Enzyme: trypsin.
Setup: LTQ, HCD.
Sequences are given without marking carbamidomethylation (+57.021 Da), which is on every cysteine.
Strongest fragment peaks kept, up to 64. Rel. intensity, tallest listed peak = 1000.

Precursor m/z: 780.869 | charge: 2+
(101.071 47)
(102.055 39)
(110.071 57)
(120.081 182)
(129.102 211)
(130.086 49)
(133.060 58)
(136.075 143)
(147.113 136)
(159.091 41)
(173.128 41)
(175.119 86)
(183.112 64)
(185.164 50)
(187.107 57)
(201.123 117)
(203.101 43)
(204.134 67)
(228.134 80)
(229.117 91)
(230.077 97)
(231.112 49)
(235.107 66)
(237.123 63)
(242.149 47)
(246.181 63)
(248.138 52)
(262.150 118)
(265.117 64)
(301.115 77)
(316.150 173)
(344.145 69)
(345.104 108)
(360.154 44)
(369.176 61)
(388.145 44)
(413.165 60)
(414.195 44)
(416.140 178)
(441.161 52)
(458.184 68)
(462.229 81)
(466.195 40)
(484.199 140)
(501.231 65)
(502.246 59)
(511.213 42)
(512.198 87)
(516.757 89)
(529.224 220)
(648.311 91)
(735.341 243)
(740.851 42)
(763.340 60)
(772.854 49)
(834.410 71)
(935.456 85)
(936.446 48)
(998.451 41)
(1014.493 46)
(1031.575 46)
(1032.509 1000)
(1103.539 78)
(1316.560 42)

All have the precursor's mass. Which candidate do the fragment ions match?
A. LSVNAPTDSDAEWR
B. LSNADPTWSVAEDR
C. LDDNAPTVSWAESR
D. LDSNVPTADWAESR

LDDNAPTVSWAESR, listed as C.

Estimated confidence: almost certain
What each peak is:
175.119  y1+
262.150  y2+
462.229  y4+
648.311  y5+
735.341  y6+
834.410  y7+
935.456  y8+
1032.509  y9+
516.757  y9++
1103.539  y10+
229.117  b2+
344.145  b3+
458.184  b4+
529.224  b5+
1014.493  y9-H2O+
441.161  b4-NH3+
511.213  b5-H2O+
512.198  b5-NH3+
201.123  a2+
316.150  a3+
501.231  a5+
187.107  internal VS
230.077  internal DN
301.115  internal DNA
345.104  internal DDN
416.140  internal DDNA
102.055  imm(E)
159.091  imm(W)